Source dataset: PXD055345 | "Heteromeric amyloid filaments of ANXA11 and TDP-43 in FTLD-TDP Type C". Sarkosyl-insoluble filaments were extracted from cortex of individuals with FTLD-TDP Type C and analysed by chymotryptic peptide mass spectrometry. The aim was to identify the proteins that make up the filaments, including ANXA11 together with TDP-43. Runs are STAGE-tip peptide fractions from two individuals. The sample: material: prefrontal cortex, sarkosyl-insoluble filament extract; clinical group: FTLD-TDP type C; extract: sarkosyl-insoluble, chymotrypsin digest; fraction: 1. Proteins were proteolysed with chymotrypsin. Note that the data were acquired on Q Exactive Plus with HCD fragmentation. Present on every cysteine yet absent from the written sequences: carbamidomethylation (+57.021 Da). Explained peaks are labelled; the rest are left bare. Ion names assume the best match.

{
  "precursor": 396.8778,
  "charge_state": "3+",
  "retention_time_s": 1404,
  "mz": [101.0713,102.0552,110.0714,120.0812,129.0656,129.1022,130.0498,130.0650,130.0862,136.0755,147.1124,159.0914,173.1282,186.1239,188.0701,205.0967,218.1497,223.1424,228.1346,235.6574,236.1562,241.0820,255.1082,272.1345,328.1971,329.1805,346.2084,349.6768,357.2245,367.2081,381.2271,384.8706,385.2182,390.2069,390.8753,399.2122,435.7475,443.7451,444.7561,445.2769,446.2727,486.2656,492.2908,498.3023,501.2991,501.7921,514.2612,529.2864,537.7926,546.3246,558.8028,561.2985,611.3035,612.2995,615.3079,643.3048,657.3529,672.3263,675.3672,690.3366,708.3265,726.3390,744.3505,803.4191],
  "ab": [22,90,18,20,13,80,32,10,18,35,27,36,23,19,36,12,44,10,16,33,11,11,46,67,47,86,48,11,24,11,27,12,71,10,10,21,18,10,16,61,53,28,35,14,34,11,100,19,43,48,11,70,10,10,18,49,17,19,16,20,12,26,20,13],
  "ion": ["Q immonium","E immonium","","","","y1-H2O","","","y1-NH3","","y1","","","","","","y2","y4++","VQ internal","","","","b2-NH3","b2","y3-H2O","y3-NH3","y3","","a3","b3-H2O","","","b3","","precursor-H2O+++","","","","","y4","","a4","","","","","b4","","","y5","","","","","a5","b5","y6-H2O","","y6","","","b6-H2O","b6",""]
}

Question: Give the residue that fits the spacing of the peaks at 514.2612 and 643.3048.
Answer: A gap of 129.0436 fits glutamate (E), residue mass 129.0426.

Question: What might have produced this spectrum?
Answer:
  DRLEETVQAK, probability 99%
Looks chimeric with: AGKQLEDGRTL, charge 3, m/z 396.55; its peaks: 129.0656 = b2, 446.2727 = y4, 498.3023 = b5, 561.2985 = y5, 690.3366 = y6